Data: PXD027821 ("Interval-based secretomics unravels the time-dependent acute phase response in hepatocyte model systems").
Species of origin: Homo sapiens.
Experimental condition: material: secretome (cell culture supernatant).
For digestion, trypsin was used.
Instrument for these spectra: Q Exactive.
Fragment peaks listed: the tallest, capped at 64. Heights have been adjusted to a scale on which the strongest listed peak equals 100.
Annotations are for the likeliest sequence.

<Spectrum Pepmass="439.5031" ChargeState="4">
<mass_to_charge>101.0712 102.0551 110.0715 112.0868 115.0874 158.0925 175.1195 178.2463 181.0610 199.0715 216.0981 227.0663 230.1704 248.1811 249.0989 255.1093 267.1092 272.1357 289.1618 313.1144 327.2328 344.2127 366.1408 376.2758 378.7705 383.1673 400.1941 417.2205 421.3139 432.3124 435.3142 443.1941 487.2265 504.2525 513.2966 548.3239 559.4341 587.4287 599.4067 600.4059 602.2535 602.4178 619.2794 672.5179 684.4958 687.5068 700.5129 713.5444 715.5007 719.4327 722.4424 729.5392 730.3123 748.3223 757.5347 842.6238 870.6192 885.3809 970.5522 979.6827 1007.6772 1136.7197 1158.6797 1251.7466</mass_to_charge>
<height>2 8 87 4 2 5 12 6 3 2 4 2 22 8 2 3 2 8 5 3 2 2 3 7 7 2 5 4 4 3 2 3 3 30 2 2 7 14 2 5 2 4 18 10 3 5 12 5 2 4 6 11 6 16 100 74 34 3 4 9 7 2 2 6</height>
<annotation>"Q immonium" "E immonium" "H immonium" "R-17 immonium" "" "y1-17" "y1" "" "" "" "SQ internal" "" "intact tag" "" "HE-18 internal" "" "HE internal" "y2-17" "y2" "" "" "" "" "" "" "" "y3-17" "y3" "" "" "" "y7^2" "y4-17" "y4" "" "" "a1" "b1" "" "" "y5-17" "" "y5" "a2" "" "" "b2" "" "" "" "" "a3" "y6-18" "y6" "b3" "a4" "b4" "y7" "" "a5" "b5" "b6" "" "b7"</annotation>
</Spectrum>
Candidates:
1) [+229.1629]-K[+229.1629]LGIHEDSQNR, probability 99%
Modified residues: a TMT 6/10/11-plex tag on the N-terminus and a TMT 6/10/11-plex tag on K1
Elemental formula: C69[13C]8H129N21[15N]2O23
Intensity explained: 83%
Bond coverage: 10 of 10
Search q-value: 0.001
From protein: Heat shock protein HSP 90-alpha (HSP90AA1, P07900)
Residues: 446-456
Observed mass: 1753.983 Da
Specificity: one end was not made by the enzyme
Residues the ladder does not order: none